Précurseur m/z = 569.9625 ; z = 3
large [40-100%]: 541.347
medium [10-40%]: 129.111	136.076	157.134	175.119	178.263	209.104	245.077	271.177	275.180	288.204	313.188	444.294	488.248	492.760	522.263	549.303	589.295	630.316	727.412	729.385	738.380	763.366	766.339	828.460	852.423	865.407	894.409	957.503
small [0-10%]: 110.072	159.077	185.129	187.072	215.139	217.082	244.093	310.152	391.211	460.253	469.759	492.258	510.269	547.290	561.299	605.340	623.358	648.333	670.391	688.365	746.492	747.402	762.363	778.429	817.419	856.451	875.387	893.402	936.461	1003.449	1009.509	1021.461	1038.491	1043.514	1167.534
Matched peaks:
y5 541.347
y7 727.412
y5++ 271.177
y1 175.119
b7 738.380
y4 444.294
b8 852.423
b2 209.104
b5 510.269
b5-H2O 492.258
int EG 187.072
b10 1038.491
b10-NH3 1021.461
b6-H2O 605.340
int EG-CO 159.077
immonium H 110.072
b11 1167.534
b3 310.152
b6 623.358
int TL 215.139
b4-H2O 391.211
y8 856.451
int NE 244.093
y6 670.391
Putative IDs: {"AHTVTLDNEGEPGLVR": "99%"}
Modified residues: none; Molecular formula: C72H118N22O26; Mass error: +4.0 ppm; Share of listed intensity explained: 43%; Bonds covered: 11 of 15; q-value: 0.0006; Species: Rhizobium etli; Measured neutral mass: 1706.866 Da
Likely co-fragmented peptide: ETIDRDYQVEGDLR/3 at m/z 570.28, with y2 288.204, y4 460.253, y5 589.295, y6 688.365, b7 893.402

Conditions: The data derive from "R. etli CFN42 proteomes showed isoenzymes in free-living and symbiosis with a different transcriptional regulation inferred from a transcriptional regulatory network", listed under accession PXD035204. The sample was obtained from Rhizobium etli CFN 42. Cells lysed in urea/CHAPS, reduced, alkylated with IAA, ethanol-precipitated, lysines chemically acetylated, trypsin-digested, SDC removed; nano-LC-MS/MS on Orbitrap, MaxQuant label-free identification. Sample conditions: strain: CFN42; material: free-living cells; setting: free-living culture; time: 6 h growth; medium: minimal medium with ammonium chloride and succinate. Proteolysis: trypsin. Acquisition: HCD on LTQ.